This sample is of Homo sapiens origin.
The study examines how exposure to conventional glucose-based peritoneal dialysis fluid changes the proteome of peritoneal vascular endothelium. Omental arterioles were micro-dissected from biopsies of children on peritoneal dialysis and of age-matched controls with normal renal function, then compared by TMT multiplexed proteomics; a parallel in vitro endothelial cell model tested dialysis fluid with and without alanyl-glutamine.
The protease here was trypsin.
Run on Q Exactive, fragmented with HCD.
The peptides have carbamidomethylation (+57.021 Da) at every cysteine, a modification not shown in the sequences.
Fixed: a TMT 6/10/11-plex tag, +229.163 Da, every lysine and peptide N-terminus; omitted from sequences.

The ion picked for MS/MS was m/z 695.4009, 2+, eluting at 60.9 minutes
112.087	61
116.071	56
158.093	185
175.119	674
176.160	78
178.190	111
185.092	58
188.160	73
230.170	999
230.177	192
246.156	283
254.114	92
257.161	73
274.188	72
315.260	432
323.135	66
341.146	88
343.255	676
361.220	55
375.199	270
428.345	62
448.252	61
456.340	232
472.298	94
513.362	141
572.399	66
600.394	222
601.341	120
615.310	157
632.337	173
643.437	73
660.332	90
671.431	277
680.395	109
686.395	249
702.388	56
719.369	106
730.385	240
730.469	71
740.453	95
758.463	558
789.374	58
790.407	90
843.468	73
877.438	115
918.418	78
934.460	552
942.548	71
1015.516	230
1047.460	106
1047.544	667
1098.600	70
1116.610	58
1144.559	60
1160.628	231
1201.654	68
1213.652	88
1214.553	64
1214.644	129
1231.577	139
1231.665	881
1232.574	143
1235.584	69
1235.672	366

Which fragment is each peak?
* 175.119 = y1
* 274.188 = y2
* 361.220 = y3
* 448.252 = y4
* 632.337 = y6
* 719.369 = y7
* 790.407 = y8
* 877.438 = y9
* 934.460 = y10
* 1047.544 = y11
* 343.255 = b1
* 456.340 = b2
* 513.362 = b3
* 600.394 = b4
* 671.431 = b5
* 758.463 = b6
* 942.548 = b8
* 1116.610 = b10
* 158.093 = y1-NH3
* 257.161 = y2-NH3
* 615.310 = y6-NH3
* 740.453 = b6-H2O
* 1098.600 = b10-H2O
* 315.260 = a1
* 428.345 = a2
* 572.399 = a4
* 643.437 = a5
* 730.469 = a6
* 686.395 = parent-H2O(2+)
* 185.092 = internal SP
* 112.087 = R-NH3 immonium
* 230.170 = tag ion

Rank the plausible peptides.
LLGSASPSSSVR
ID confidence: high, 99%
Competing matches: none found
Probably mixed in: IEEELGDEAR/2 at m/z 695.36, with y2 246.156, y3 375.199, b2 472.298, b3 601.341, y6 660.332, b4 730.385, y7 789.374, b5 843.468, y8 918.418, b7 1015.516, y9 1047.460, b8 1144.559